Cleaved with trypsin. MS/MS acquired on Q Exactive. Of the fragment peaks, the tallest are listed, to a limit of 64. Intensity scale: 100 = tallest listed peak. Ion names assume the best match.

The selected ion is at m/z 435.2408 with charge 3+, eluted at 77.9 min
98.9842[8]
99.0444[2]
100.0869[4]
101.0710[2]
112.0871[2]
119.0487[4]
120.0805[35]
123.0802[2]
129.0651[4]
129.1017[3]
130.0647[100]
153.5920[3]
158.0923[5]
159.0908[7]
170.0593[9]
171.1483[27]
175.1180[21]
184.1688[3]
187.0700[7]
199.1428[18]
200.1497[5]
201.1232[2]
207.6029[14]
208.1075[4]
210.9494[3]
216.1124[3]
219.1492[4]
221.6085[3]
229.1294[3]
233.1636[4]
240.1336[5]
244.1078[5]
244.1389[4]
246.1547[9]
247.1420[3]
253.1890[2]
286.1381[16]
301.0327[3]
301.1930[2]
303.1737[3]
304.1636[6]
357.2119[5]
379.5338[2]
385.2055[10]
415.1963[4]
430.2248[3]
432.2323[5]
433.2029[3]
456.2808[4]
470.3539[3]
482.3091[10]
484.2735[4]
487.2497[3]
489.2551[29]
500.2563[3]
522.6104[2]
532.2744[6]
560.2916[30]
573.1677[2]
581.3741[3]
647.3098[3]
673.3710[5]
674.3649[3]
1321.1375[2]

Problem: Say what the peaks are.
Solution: {"175.1180": "y1", "246.1547": "y2", "432.2323": "y3", "489.2551": "y4", "560.2916": "y5", "673.3710": "y6", "199.1428": "b2", "385.2055": "b4", "484.2735": "b5", "158.0923": "y1-NH3", "229.1294": "y2-NH3", "208.1075": "y3-NH3 2+", "171.1483": "a2", "357.2119": "a4", "456.2808": "a5", "101.0710": "AG-CO internal", "129.0651": "AG internal", "187.0700": "EG internal", "216.1124": "GW-CO internal", "219.1492": "VF-CO internal", "244.1078": "GW internal", "247.1420": "VF internal", "286.1381": "VEG internal", "304.1636": "GVF internal", "433.2029": "EGVF internal", "112.0871": "R-NH3 immonium", "120.0805": "F immonium", "159.0908": "W immonium"}

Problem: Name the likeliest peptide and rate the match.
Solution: VVEGVFLAGWAR
Confidence: 99%

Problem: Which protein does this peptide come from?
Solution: Putative Ferredoxin-NADP(+) reductase (NITMOv2_2087, A0A0K2GCC5), residues 344 to 355.